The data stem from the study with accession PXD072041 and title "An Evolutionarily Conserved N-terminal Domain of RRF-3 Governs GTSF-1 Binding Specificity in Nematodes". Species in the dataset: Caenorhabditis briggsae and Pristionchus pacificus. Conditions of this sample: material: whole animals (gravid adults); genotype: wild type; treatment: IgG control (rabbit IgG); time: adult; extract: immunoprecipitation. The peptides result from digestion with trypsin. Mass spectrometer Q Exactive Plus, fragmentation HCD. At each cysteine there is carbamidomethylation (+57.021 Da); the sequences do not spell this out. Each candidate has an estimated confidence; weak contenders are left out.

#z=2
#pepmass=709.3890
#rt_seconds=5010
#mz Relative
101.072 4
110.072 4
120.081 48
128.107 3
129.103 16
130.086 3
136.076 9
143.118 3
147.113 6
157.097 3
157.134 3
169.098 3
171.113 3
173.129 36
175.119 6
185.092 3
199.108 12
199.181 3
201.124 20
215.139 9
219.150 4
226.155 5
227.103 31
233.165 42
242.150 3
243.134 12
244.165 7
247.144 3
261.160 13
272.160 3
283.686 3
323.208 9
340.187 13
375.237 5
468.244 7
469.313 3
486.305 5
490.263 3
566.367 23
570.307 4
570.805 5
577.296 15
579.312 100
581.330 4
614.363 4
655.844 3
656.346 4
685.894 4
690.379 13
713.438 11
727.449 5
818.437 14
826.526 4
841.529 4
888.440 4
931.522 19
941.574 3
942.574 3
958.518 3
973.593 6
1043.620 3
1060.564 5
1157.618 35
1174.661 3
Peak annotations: imm. Q at 101.072; imm. F at 120.081; LS-CO internal at 173.129; y1 at 175.119; PE-CO internal at 199.108; LS internal at 201.124; EL-CO internal at 215.139; PE internal at 227.103; a2 at 233.165; LQ internal at 242.150; EL internal at 243.134; b2 at 261.160; IPE internal at 340.187; y3 at 375.237; PELQ internal at 468.244; y4 at 490.263; y10-H2O(2+) at 570.307; y10-NH3(2+) at 570.805; y5 at 577.296; y10(2+) at 579.312; PELQL internal at 581.330; y6 at 690.379; y7 at 818.437; y8 at 931.522; y9 at 1060.564; y10 at 1157.618
Interpretation: FIPELQLSDVTR (0.99)
PTMs: none | Formula: C64H104N16O20 | Theoretical neutral mass: 1416.7613 Da | Precursor error: +1.5 ppm | Backbone bonds with an ion: 9 of 11 | Source protein: L-2-hydroxyglutarate dehydrogenase, mitochondrial (WBGene00118584, A0A2A6CGH6) | Position in protein: 655-666 | Species: Pristionchus pacificus | Precursor neutral mass: 1416.763 Da